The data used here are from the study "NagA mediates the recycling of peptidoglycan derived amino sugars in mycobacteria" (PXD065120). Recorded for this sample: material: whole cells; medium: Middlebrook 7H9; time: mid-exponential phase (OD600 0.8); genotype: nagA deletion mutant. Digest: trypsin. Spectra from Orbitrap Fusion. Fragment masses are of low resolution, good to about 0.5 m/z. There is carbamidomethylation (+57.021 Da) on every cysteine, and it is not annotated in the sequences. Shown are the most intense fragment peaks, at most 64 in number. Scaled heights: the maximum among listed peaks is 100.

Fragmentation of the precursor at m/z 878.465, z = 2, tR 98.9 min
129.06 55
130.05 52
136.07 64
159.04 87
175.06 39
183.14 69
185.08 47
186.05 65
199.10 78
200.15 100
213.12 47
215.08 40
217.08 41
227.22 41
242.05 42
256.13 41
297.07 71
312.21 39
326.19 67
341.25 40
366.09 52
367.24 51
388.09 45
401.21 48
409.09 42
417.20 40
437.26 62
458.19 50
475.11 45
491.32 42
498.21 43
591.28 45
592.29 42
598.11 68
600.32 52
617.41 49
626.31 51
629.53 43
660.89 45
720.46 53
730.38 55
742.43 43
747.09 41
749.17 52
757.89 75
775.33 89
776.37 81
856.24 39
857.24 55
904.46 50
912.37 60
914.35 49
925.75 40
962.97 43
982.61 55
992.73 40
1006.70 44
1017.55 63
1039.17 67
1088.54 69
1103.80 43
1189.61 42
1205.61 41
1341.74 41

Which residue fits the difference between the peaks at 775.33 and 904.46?
That is a gap of 129.13, so it matches glutamate (E) (residue mass 129.04).

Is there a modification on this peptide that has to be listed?
No, there is none to report.

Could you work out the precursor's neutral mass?
That works out to 1754.915 Da: (m/z − 1.00728) × 2.

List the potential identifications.
AGIPLDTALEALNASSGR
Chance of being right: 99%
Alternative assignments: none in contention

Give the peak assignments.
| m/z | ion |
|---|---|
| 129.06 | b2+ |
| 175.06 | y1+ |
| 242.05 | b3+ |
| 591.28 | y6+ |
| 757.89 | y15++ |
| 775.33 | y8+ |
| 904.46 | y9+ |
| 1017.55 | y10+ |
| 1088.54 | y11+ |
| 1189.61 | y12+ |